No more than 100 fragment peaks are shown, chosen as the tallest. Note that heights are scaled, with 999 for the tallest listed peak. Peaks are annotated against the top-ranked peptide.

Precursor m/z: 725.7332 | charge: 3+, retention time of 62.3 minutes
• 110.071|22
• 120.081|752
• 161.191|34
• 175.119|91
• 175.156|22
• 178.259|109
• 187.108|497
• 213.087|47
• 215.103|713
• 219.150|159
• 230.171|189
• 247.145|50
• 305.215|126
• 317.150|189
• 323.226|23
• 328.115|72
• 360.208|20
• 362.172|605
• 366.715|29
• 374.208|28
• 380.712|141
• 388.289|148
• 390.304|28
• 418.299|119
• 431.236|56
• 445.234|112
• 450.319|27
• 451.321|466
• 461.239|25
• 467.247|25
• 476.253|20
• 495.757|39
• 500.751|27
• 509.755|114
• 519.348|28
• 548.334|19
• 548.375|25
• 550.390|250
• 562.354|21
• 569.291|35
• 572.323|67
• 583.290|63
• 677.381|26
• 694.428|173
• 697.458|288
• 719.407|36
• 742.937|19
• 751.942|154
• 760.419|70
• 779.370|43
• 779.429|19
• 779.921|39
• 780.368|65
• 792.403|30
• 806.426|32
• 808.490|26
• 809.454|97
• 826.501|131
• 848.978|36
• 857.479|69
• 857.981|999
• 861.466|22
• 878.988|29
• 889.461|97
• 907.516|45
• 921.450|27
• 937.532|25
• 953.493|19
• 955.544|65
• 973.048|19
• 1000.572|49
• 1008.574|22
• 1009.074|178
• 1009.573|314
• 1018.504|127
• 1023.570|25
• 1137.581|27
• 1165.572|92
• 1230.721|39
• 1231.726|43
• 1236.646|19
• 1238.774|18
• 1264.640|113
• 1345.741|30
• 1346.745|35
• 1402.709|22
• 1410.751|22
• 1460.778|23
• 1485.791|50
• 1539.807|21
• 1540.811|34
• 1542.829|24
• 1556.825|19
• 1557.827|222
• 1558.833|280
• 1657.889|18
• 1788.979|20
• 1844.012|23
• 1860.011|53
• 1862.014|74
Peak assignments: y1 +K[+304.2071] (451.321); y2 +V (550.390); y3 +F (697.458); y4 +E (826.501); y5 +E (955.544); y6 2+ +K[+304.2071] (694.428); y7 2+ +D (751.942); y8 2+ +D (809.454); y9 2+ +P (857.981); y10 2+ +V (907.516); b2 +DV (215.103); b3 +F (362.172); b4 +V (461.239); y4-H2O (808.490); y5-H2O (937.532); y7-H2O 2+ (742.937); y9-H2O 2+ (848.978); a2 (187.108); internal-PD (213.087); internal-VF-CO (219.150); internal-VF (247.145); internal-PDD (328.115); internal-DK[+304.2071] (548.334); internal-K[+304.2071]E (562.354); internal-DK[+304.2071]E (677.381); internal-PDDK[+304.2071] (760.419); internal-DDK[+304.2071]E (792.403); internal-DK[+304.2071]EE (806.426); internal-PDDK[+304.2071]E (889.461); internal-PDDK[+304.2071]EE (1018.504); F immonium (120.081); intact tag (305.215)
Rank 1: DVFVPDDK[+304.2071]EEFVK[+304.2071], 0.99
Precursor mass error: +1.0 ppm | Intensity explained: 60% | Bonds covered: 11 of 12 | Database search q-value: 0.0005 | Protein: Myosin-7 (Myh7, Q91Z83) | Precursor neutral mass: 2174.178 Da | Order not fixed by the main ion series: D1-V2

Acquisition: The sample derives from Mus musculus. Experimental condition: material: heart. Protease used: trypsin. The instrument was Orbitrap Fusion Lumos, and the fragmentation method was HCD.